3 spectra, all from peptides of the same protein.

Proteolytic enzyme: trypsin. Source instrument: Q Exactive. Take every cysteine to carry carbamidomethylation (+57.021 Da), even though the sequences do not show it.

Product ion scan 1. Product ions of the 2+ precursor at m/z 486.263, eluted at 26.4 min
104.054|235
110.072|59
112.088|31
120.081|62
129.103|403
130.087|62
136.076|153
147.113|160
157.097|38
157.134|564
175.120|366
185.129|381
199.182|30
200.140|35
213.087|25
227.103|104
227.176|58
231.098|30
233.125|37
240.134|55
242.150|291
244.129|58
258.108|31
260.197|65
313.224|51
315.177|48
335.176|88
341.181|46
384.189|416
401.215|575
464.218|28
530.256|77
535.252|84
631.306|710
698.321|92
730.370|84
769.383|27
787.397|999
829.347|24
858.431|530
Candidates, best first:
1. LAGVTEPER (very strong)
Ion assignments:
* 112.088 = immonium R-17
* 129.103 = int(GV-28)
* 157.097 = int(GV)
* 157.134 = a2
* 175.120 = y1
* 185.129 = b2
* 213.087 = int(TE-18)
* 227.103 = int(EP)
* 231.098 = int(TE)
* 242.150 = b3
* 384.189 = y3-17
* 401.215 = y3
* 530.256 = y4
* 631.306 = y5
* 730.370 = y6
* 769.383 = y7-18
* 787.397 = y7
* 858.431 = y8

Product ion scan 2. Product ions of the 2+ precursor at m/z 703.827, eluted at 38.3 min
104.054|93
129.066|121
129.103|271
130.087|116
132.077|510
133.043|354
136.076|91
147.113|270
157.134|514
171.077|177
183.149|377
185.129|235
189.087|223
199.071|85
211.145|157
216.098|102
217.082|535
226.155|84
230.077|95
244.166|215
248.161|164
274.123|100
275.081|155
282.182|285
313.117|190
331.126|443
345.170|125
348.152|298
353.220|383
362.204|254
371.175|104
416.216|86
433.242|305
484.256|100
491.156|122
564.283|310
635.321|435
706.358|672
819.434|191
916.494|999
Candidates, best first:
1. TDNCPIAAMANTK (very strong)
Ion assignments:
* 104.054 = immonium M
* 129.103 = y1-18
* 130.087 = y1-17
* 133.043 = immonium C(cam)
* 147.113 = y1
* 157.134 = int(IA-28)
* 183.149 = int(PI-28)
* 185.129 = int(IA)
* 189.087 = a2
* 199.071 = b2-18
* 211.145 = int(PI)
* 216.098 = int(NT)
* 217.082 = b2
* 230.077 = int(DN)
* 248.161 = y2
* 274.123 = int(AAM)
* 275.081 = int(NC)
* 282.182 = int(PIA)
* 313.117 = b3-18
* 331.126 = b3
* 345.170 = y7-17^2
* 353.220 = int(PIAA)
* 362.204 = y3
* 371.175 = int(CPI)
* 416.216 = y4-17
* 433.242 = y4
* 491.156 = b4
* 564.283 = y5
* 635.321 = y6
* 706.358 = y7
* 819.434 = y8
* 916.494 = y9

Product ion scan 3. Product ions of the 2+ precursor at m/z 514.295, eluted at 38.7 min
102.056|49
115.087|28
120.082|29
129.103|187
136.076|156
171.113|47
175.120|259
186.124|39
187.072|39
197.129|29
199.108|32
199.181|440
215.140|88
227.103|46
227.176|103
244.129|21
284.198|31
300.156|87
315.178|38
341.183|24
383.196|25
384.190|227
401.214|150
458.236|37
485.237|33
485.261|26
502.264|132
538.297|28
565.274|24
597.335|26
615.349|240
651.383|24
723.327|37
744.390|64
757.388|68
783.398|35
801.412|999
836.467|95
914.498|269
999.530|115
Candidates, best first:
1. ILGEITPER (very strong)
Ion assignments:
* 102.056 = immonium E
* 171.113 = int(LG)
* 175.120 = y1
* 187.072 = int(GE)
* 197.129 = int(IT-18)
* 199.108 = int(TP)
* 199.181 = a2
* 215.140 = int(IT)
* 227.103 = int(PE)
* 227.176 = b2
* 284.198 = b3
* 300.156 = int(LGE)
* 384.190 = y3-17
* 401.214 = y3
* 485.237 = y4-17
* 502.264 = y4
* 597.335 = y5-18
* 615.349 = y5
* 744.390 = y6
* 783.398 = y7-18
* 801.412 = y7
* 914.498 = y8
Probable second peptide in the scan: LEDGKYGQLTYVR (3+), giving y4 538.297, y5 651.383, y7 836.467, y8 999.530

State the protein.
GMP synthase [glutamine-hydrolyzing] (guaA, A0AA87NSI4, Treponema medium).

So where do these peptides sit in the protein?
TDNCPIAAMANTK (151-163), LAGVTEPER (289-297), ILGEITPER (402-410).

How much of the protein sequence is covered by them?
31 of 515 residues, which is 6%.